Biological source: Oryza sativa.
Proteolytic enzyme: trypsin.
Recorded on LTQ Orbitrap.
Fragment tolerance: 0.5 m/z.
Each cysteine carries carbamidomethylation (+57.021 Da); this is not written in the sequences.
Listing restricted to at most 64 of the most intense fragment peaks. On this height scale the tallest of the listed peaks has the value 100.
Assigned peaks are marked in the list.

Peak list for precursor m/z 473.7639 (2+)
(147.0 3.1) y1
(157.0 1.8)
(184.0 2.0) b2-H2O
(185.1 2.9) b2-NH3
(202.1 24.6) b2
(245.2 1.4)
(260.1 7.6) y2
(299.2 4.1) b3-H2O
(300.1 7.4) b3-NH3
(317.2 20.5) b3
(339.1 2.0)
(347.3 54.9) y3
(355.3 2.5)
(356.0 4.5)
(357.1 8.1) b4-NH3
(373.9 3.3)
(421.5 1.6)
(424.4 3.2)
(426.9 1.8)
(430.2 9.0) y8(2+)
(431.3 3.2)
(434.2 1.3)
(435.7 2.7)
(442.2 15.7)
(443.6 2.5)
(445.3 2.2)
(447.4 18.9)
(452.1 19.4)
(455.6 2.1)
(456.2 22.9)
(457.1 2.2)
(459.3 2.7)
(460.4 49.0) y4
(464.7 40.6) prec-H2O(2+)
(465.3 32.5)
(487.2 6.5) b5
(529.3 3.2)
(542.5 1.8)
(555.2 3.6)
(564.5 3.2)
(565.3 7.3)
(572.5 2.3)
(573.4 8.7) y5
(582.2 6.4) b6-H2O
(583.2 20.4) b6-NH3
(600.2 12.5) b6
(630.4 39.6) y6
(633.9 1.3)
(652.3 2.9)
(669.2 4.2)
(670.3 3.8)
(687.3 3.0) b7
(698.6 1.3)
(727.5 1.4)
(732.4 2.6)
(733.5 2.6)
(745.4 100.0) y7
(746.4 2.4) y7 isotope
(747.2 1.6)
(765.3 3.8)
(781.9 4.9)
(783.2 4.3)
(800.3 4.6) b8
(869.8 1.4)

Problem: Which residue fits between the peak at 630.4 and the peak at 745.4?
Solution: The spacing of 115.0 matches aspartate (D), whose residue mass is 115.0.

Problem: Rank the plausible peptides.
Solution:
1. SNDGLLSLK, probability 99%